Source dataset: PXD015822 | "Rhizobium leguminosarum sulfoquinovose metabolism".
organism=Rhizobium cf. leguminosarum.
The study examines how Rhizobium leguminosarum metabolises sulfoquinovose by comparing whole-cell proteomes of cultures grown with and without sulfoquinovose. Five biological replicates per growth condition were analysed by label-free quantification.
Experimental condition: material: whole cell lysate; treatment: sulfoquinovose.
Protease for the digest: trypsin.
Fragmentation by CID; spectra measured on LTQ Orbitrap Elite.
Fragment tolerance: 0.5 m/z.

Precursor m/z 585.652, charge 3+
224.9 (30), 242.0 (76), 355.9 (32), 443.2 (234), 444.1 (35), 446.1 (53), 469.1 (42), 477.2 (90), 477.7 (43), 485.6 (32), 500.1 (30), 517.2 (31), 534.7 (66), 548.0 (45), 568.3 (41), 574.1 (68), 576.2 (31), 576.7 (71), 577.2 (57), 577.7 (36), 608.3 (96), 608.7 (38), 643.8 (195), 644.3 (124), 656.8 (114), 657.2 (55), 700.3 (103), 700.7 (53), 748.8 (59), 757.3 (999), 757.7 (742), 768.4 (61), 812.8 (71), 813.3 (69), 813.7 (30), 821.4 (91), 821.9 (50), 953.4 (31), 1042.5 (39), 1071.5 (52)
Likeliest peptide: IQNLAFDGKPIDPAQK
Certainty: almost certain, 99%
Elemental formula: C79H127N21O24
Calculated monoisotopic mass: 1753.9363 Da
Share of listed intensity explained: 54%
Bond coverage: 9 of 15
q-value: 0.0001
Precursor neutral mass: 1753.934 Da
Residues whose order the peaks leave open: G8-K9, P10-D12, P13-K16
Fragment ions: b2 = 242.0 | b3 = 355.9 | y4 = 443.2 | y4 isotope = 444.1 | b4 = 469.1 | y9++ = 477.2 | y10++ = 534.7 | y11++ = 608.3 | y12++ = 643.8 | b12++ = 656.8 | y13++ = 700.3 | y14++ = 757.3 | y7 = 768.4 | y15++ = 821.4 | y9 = 953.4